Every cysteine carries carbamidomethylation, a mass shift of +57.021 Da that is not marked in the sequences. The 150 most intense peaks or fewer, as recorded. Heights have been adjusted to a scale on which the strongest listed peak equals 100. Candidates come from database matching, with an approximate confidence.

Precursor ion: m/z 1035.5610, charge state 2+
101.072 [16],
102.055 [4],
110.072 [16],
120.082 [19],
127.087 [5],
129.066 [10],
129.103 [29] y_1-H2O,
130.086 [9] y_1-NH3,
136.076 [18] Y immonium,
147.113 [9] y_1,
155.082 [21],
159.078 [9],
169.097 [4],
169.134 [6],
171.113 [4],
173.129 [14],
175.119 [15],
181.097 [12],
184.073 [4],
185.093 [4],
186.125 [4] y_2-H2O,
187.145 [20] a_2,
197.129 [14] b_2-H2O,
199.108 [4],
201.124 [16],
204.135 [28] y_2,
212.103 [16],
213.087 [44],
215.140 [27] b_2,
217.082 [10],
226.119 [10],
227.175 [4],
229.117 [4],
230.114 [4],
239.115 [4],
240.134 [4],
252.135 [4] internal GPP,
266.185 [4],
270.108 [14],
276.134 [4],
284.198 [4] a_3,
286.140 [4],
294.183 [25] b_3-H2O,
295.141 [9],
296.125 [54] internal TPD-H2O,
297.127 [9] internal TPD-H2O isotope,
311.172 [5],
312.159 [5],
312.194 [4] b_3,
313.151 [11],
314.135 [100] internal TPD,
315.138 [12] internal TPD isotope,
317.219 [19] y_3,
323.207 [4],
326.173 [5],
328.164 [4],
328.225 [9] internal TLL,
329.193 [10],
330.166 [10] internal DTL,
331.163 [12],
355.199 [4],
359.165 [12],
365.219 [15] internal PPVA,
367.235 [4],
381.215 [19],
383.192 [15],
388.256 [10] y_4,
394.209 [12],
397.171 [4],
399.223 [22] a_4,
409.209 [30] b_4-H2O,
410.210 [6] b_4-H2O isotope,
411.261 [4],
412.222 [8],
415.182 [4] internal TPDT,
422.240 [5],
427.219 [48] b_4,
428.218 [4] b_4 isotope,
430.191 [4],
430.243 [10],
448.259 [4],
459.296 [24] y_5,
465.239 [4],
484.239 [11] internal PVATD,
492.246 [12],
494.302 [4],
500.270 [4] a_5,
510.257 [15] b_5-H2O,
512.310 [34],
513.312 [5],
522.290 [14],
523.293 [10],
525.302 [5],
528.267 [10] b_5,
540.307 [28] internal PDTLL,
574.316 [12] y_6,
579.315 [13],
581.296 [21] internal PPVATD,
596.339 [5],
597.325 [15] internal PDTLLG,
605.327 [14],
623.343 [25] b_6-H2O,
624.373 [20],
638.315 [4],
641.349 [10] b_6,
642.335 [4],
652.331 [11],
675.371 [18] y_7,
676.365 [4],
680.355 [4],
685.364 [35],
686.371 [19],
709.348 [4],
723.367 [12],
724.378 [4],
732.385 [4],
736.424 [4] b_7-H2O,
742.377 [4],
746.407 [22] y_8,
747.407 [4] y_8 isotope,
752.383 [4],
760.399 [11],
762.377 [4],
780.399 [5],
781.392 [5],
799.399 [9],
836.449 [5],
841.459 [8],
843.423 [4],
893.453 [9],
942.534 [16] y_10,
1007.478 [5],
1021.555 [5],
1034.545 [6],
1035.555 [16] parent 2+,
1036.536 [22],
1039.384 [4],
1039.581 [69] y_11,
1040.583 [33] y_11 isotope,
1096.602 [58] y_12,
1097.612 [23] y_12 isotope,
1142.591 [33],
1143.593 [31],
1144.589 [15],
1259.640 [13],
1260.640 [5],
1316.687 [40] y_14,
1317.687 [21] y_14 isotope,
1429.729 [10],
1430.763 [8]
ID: LTPDTLLGYGPPVATDAALGK (high)
Mass error: +1.4 ppm; Matched intensity: 53%; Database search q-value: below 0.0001; Organism: Neurospora crassa; Neutral mass: 2069.107 Da; Residues whose order the peaks leave open: L1-T2, G8-Y9, P12-V13

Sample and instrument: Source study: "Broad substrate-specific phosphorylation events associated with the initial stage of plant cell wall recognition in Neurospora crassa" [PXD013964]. Sample species: Neurospora crassa. Recorded for this sample: strain: FGSC 2489; genotype: wild type; medium: Vogel's salts, pre-grown on 2% sucrose; treatment: cellobiose; dose: 0.5%; time: 2 minute. The digesting enzyme was trypsin. Note that the instrument was Q Exactive.